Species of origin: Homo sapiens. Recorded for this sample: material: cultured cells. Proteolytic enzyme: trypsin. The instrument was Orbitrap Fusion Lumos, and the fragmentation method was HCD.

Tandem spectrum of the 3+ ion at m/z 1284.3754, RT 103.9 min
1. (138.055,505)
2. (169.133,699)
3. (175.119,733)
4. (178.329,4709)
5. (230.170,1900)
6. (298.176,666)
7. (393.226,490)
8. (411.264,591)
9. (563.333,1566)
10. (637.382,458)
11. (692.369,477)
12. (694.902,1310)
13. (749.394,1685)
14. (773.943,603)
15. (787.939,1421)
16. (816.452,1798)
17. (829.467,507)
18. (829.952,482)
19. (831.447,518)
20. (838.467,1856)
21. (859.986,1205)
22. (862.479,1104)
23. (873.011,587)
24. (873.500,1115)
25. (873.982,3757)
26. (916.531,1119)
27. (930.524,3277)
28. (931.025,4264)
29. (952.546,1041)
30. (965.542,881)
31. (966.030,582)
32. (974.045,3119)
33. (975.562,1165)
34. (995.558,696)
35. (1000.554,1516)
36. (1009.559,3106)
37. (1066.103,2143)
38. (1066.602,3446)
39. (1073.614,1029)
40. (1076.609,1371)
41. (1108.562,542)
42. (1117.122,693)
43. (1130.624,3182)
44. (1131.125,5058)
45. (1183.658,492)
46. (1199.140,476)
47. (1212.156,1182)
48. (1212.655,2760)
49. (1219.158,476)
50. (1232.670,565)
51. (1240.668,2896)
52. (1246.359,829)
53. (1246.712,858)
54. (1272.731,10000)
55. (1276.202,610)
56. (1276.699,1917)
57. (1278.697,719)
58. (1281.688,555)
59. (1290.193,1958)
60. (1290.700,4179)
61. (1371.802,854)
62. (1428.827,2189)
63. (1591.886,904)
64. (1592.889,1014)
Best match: DSAGQK[+229.1629]GTGK[+229.1629]WTAISALEYGVPVTLIGEAVFAR
Certainty: 99%
Modified residues: a TMT 6/10/11-plex tag on K6 and a TMT 6/10/11-plex tag on K10 | Calculated mass: 3850.1035 Da | Precursor mass error: +0.2 ppm | Explained intensity: 78% | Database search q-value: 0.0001
Fragment matches:
y1	175.12
cleaved tag	230.17
int(PVT)	298.18
y3	393.23
int(PVTL)	411.26
y5	563.33
y6	692.37
b10^2	694.90
y7	749.39
b11^2	787.94
b6	816.45
b12-H2O^2	829.47
b12-NH3^2	829.95
b12^2	838.47
y8	862.48
b13^2	873.98
b14^2	930.52
b14^2 iso1	931.03
b15^2	974.05
y9	975.56
b16-H2O^2	1000.55
b16^2	1009.56
b17^2	1066.10
b17^2 iso1	1066.60
y10	1076.61
b18^2	1130.62
b18^2 iso1	1131.13
b19^2	1212.16
b19^2 iso1	1212.66
b20^2	1240.67
y12	1272.73
p-NH3^3	1278.70
b21-NH3^2	1281.69
b21^2	1290.19
b21^2 iso1	1290.70
y13	1371.80
y14	1428.83
y15	1591.89
y15 iso1	1592.89